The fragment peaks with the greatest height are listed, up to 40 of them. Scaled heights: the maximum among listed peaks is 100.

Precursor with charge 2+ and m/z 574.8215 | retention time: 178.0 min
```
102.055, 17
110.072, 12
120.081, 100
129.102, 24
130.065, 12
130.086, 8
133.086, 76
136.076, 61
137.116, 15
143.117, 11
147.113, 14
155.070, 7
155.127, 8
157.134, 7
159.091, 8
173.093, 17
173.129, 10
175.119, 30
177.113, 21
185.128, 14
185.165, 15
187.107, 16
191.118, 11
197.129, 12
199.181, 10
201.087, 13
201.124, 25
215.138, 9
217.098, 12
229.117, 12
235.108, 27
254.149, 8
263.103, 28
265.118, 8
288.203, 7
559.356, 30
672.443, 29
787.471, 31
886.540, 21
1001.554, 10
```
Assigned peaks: {"175.119": "y1 +R", "288.203": "y2 +L", "559.356": "y5 +GTI", "672.443": "y6 +L", "787.471": "y7 +D", "886.540": "y8 +V", "1001.554": "y9 +D", "263.103": "b2 +FD", "235.108": "a2", "120.081": "imm F"}
Proposed sequence: FDVDLGTILR - 99%
Modified residues: none
Chemical formula: C52H85N13O16
Calculated monoisotopic mass: 1147.6237 Da
Share of listed intensity explained: 39%
Bonds covered: 7 of 9
Neutral mass: 1147.628 Da

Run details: The sample analysed here came from Homo sapiens. Sample details: material: breast tumour tissue (FFPE) spiked with super-SILAC mix. Precursor fragmentation: HCD.